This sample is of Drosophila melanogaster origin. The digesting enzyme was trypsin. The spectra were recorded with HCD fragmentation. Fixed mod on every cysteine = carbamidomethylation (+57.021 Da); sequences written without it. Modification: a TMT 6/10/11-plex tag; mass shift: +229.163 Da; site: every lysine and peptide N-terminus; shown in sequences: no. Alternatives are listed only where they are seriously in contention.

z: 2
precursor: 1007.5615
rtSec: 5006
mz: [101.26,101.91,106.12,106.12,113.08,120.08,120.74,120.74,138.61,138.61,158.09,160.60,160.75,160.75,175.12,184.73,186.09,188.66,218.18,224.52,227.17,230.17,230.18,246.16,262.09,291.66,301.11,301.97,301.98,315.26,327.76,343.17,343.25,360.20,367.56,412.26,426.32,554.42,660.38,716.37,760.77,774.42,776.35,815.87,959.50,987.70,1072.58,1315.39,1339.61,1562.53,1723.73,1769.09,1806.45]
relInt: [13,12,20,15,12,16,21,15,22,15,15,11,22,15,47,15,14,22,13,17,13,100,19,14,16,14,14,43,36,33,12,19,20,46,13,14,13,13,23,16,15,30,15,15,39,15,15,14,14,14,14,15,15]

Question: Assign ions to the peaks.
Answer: 158.09 y1-NH3; 175.12 y1; 230.17 cleaved tag; 246.16 y2; 301.11 internal DNA; 315.26 a1; 343.17 y3-NH3; 343.25 b1; 360.20 y3; 412.26 internal ANIL; 660.38 b4; 716.37 y6; 774.42 b5; 959.50 b7; 1072.58 b8

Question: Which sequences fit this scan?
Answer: LTTDNANILLQIDNAR (prob. 99%)

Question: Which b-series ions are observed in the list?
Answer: b1, b4, b5, b7 and b8.

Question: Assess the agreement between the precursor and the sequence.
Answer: Theoretical m/z 1007.5602; mass error +1.3 ppm.

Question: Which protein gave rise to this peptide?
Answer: Keratin, type I cytoskeletal 10 (KRT10, P13645, Homo sapiens), residues 213 to 228.